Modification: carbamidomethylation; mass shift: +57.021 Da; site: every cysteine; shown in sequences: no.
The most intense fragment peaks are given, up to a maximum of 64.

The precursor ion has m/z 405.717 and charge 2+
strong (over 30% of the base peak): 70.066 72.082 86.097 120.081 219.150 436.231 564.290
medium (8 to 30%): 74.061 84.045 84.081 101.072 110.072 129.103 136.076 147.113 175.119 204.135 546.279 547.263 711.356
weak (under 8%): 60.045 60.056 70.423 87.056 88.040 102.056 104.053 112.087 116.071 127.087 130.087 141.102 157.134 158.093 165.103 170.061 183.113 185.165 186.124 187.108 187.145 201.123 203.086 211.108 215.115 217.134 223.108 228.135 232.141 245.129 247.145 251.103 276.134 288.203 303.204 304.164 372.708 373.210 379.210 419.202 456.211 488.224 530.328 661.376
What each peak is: imm. V 72.082, imm. Q-NH3 84.045, imm. Q 101.072, imm. R-NH3 112.087, imm. F 120.081, y1-NH3 158.093, y1 175.119, y2-NH3 215.115, a2 219.150, y2 232.141, b2 247.145, int FQ 276.134, y3 379.210, y4-NH3 419.202, y4 436.231, y5-NH3 547.263, y5 564.290, y6 711.356
Assignment: VFQGFGR [firm, 99%]
PTMs: none
Elemental formula: C38H55N11O9
Calculated mass: 809.4184 Da
Explained intensity: 54%
Bond coverage: 6 of 6
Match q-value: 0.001
Stretches of unproven order: none

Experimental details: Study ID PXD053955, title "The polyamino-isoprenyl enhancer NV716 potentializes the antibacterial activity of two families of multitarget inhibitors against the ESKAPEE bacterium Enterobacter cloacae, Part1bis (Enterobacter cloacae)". The sample is from Enterobacter cloacae. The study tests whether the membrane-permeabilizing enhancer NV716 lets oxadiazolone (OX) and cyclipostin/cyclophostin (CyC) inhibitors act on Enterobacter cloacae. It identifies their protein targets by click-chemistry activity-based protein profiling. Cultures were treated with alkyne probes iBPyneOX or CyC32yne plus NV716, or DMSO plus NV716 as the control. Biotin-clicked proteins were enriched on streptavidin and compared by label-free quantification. The sample: strain: ATCC 23355; material: cell lysate; extract: streptavidin enrichment of click-labelled proteins. Protein digestion was performed with trypsin. Spectra from Q Exactive Plus. Charge deconvolution was applied to those fragments whose charge was readable.